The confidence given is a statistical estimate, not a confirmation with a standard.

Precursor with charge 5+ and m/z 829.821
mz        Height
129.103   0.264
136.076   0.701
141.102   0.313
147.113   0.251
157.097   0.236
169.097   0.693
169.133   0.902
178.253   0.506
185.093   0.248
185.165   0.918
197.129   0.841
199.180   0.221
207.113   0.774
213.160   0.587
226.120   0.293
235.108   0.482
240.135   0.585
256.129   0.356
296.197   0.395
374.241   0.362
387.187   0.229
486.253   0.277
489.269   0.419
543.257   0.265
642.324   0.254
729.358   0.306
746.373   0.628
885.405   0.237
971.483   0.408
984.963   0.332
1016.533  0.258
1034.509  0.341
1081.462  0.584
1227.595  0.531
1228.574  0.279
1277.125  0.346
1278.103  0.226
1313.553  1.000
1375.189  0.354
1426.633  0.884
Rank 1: LVTDPYGPQVSPAAPVVTADVVTVSHEHFDHNYLDNIK [very likely]
Share of listed intensity explained: 49% | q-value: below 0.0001
Peak labels: {"147.113": "y1 +K", "374.241": "y3 +NI", "489.269": "y4 +D", "1016.533": "y8", "984.963": "y16(2+)", "1034.509": "y17(2+) +V", "1227.595": "y21(2+)", "1277.125": "y22(2+) +V", "1375.189": "y24(2+) +PV", "213.160": "b2 +LV", "746.373": "b7", "971.483": "b9 +PQ", "129.103": "y1-18", "296.197": "b3-18", "185.165": "a2", "240.135": "PAA internal", "256.129": "SPA internal", "387.187": "VTAD internal", "543.257": "PYGPQ internal", "642.324": "PYGPQV internal", "136.076": "imm(Y)"}

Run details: Sample from Moorella thermoacetica ATCC 39073. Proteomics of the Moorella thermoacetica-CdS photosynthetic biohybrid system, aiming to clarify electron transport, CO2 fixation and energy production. Sample conditions: strain: ATCC 39073. Digest: trypsin. Measured on Orbitrap Fusion Lumos (HCD).